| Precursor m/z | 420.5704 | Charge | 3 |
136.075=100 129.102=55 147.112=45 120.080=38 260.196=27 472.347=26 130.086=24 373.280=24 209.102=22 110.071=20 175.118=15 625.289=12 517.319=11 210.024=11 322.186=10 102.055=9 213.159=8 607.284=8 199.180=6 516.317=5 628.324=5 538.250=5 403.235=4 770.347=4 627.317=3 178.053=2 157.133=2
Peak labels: y(1) +K (147.112), y(2) +L (260.196), y(3) +L (373.280), y(4) +V (472.347), b(2) +AH (209.102), b(3) +L (322.186), b(6) +TDS (625.289), y(1)-H2O (129.102), y(1)-NH3 (130.086), b(6)-H2O (607.284), b(7)-H2O (770.347), internal-VL (213.159), imm. H (110.071), imm. Y (136.075)
Proposed sequence: AHLTDSYVLLK
Confidence in the match: 99%
Theoretical neutral mass: 1258.6921 Da; Precursor error: -2.2 ppm; Cleavages seen: 7 of 10; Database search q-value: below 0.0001; From protein: SsrA-binding protein (smpB, Q88DT6); Residues: 47-57

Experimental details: Species: Pseudomonas putida KT2440. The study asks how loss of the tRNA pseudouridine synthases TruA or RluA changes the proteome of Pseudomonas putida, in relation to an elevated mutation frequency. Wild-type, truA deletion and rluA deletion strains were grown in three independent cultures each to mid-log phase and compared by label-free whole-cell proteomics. Sample details: strain: PaW85 (KT2440 isogenic); material: whole cells; genotype: rluA deletion; medium: M9 glucose + casamino acids; time: mid-log phase. For digestion, trypsin was used. Measured on LTQ Orbitrap XL.